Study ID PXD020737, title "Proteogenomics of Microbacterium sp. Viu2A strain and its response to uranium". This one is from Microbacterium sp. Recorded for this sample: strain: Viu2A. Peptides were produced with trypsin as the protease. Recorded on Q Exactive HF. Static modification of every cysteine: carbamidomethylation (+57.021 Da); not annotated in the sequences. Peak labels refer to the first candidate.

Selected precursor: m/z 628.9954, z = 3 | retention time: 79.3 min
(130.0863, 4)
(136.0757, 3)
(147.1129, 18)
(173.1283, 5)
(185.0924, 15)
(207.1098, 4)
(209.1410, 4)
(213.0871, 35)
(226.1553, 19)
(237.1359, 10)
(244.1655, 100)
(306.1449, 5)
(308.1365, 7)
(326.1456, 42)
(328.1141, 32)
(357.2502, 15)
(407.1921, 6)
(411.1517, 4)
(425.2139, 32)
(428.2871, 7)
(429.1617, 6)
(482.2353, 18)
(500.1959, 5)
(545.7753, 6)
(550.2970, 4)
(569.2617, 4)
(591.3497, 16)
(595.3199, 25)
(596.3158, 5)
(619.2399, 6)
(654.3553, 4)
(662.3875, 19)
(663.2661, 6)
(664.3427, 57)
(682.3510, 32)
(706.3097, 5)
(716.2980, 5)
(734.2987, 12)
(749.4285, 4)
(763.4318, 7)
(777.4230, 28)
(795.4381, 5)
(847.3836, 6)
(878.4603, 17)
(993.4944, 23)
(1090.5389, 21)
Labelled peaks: y1 +K = 147.1129; y2 +P = 244.1655; y3 +L = 357.2502; y4 +A = 428.2871; y5 +Y = 591.3497; y6 +A = 662.3875; y7 +T = 763.4318; y8 +D = 878.4603; y9 +D = 993.4944; y10 +P = 1090.5389; y10(2+) = 545.7753; b3 +STH = 326.1456; b4 +V = 425.2139; b5 +G = 482.2353; b6 +L = 595.3199; b7 +S = 682.3510; b8 +L = 795.4381; y1-NH3 = 130.0863; y2-H2O = 226.1553; b3-H2O = 308.1365; b7-H2O = 664.3427; b8-H2O = 777.4230; a7 = 654.3553; int(PD-CO) = 185.0924; int(HV-CO) = 209.1410; int(PD) = 213.0871; int(HV) = 237.1359; int(AYA) = 306.1449; int(PDD) = 328.1141; int(TAYA) = 407.1921; int(PDDT) = 429.1617; int(PDDTA) = 500.1959; int(PDDTAY) = 663.2661; immonium Y = 136.0757
Call: STHVGLSLPDDTAYALPK
Assignment confidence: near certain, 99%
PTMs: none | Elemental formula: C84H133N21O28 | Theoretical neutral mass: 1883.9629 Da | Mass error: +0.8 ppm | Backbone bonds with an ion: 15 of 17 | Order not shown by the fragments: S1-H3